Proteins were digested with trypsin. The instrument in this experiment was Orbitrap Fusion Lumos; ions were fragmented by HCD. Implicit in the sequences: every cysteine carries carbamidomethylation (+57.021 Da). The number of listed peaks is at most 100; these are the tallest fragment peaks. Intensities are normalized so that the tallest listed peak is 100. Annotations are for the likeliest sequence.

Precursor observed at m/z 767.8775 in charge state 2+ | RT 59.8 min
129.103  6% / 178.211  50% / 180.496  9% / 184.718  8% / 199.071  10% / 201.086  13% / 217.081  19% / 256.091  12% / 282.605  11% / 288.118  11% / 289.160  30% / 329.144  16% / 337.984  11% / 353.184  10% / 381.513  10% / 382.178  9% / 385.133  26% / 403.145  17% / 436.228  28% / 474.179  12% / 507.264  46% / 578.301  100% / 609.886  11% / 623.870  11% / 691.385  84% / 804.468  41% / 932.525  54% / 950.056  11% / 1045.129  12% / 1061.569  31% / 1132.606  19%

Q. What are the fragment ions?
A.
ion	m/z
int. SE-H2O	199.071
int. EA	201.086
int. SE	217.081
b3-H2O	256.091
int. SEA	288.118
y3	289.160
int. AEQ	329.144
b4-H2O	385.133
b4	403.145
y4	436.228
b5	474.179
y5	507.264
y6	578.301
y7	691.385
y8	804.468
y9	932.525
y10	1061.569
y11	1132.606

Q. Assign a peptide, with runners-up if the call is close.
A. ADSEAEQLIAAFGGR
Estimated confidence: 0.99
Lower-ranked matches: none close

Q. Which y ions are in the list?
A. y3, y4, y5, y6, y7, y8, y9, y10 and y11.

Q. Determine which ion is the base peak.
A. m/z 578.301 = y6; the last 6 residues (AAFGGR), charge 1+.

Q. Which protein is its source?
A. PTS system, glucose-specific IIBC component (MSMEG_2116, A0QU86), residues 451 to 465 (shared; other genes: 1).